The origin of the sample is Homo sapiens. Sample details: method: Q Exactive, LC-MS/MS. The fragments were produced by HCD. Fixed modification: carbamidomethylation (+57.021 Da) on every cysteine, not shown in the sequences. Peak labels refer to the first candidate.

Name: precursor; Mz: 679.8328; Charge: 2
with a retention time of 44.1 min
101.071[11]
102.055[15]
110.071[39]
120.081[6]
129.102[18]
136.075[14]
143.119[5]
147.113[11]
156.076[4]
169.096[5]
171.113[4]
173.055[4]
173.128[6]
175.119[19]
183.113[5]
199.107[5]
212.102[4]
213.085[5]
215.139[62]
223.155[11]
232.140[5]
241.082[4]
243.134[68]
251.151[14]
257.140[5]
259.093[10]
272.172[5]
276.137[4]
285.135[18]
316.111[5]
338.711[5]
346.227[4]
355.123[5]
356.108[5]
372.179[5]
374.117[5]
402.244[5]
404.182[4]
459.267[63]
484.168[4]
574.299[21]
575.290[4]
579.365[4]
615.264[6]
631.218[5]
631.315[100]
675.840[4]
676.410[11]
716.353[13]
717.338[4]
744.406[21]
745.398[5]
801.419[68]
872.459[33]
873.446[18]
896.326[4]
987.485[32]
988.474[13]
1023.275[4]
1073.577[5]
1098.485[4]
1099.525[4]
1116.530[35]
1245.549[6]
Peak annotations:
y1 +R 175.119
y2 +G 232.140
y4 +GL 402.244
y5 +G 459.267
y6 +N[Deamidated] 574.299
y7 +G 631.315
y8 +L 744.406
y9 +G 801.419
y10 +A 872.459
y11 +D 987.485
y12 +E 1116.530
b2 +IE 243.134
b3 +E 372.179
b6 +DAG 615.264
a2 215.139
int GL-CO 143.119
int GL 171.113
int GN[Deamidated] 173.055
int EE-H2O 241.082
int EE 259.093
int EED-H2O 356.108
int EED 374.117
imm. E 102.055
Potential peptides:
- IEEDAGLGN[Deamidated]GGLGR: 99%
Modifications: deamidation on N9
Molecular formula: C55H91N17O23
Calculated mass: 1357.6474 Da
Explained intensity: 65%
Observed mass: 1357.651 Da
Residues whose order the peaks leave open: I1-E2, G11-L12